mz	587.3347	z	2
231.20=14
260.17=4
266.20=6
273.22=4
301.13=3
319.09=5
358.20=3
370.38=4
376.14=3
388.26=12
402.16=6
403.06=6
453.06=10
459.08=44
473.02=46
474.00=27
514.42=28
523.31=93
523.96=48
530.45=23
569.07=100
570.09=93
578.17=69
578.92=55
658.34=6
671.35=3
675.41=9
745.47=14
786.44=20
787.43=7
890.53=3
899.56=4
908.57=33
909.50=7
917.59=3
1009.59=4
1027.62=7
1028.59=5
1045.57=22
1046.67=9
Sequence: KHYLEDKLK, probability 99%
Mods: none; Chemical formula: C54H88N14O15; Precursor mass error: -0.4 ppm; Share of listed intensity explained: 36%; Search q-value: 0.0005; From protein: SWI/SNF chromatin-remodeling complex subunit SNF5 (SNF5, P18480); Precursor neutral mass: 1172.655 Da; Residues the ladder does not order: L4-E5, L8-K9
Assigned peaks: 260.17 y2, 388.26 y3, 745.47 y6, 908.57 y7, 1045.57 y8, 523.31 y8^2, 266.20 b2, 671.35 b5, 786.44 b6, 370.38 y3-18, 890.53 y7-18, 1009.59 b8-18, 578.17 precursor-18^2, 787.43 b6 isotope, 909.50 y7 isotope, 1046.67 y8 isotope

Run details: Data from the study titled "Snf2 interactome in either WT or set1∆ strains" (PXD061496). The sample was taken from Saccharomyces cerevisiae. The peptides result from digestion with trypsin. Acquisition was done on Orbitrap Fusion. MS2 resolution: low (0.5 m/z tolerance).